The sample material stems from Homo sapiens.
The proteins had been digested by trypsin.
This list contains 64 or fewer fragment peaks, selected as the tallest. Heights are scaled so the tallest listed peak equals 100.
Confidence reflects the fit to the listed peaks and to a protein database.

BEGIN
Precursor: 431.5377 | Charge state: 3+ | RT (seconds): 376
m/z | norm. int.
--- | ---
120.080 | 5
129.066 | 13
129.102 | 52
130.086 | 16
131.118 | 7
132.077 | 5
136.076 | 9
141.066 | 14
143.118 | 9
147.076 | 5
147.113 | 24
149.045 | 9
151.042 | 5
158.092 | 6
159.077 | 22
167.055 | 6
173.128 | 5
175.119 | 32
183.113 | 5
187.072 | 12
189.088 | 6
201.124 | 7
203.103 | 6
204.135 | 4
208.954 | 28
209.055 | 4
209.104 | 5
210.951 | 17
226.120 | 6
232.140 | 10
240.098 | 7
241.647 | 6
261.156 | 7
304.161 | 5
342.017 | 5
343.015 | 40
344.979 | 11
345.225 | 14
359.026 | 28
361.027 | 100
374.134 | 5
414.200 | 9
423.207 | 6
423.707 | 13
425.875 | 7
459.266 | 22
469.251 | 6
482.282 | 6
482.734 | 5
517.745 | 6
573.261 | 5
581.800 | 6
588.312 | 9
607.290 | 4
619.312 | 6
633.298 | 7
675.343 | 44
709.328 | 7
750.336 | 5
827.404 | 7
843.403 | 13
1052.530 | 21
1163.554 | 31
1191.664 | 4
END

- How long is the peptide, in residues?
  It has 11 residues.

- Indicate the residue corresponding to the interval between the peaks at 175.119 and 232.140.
  It works out to 57.021, which fits glycine (G) (residue mass 57.021).

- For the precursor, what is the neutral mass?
  1291.591 Da, obtained as 3 × (m/z − 1.00728).

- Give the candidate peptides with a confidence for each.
  1. EQAHSEEHLGR, probability 99%

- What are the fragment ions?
  158.092 = y1-NH3 | 175.119 = y1 | 232.140 = y2 | 240.098 = b2-H2O | 241.647 = y4++ | 345.225 = y3 | 414.200 = y7++ | 482.282 = y4 | 482.734 = y8++ | 827.404 = y7 | 1163.554 = y10

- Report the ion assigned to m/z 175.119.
  The annotation at m/z 175.119 is y1, which stands for the last residue (R), charge 1+.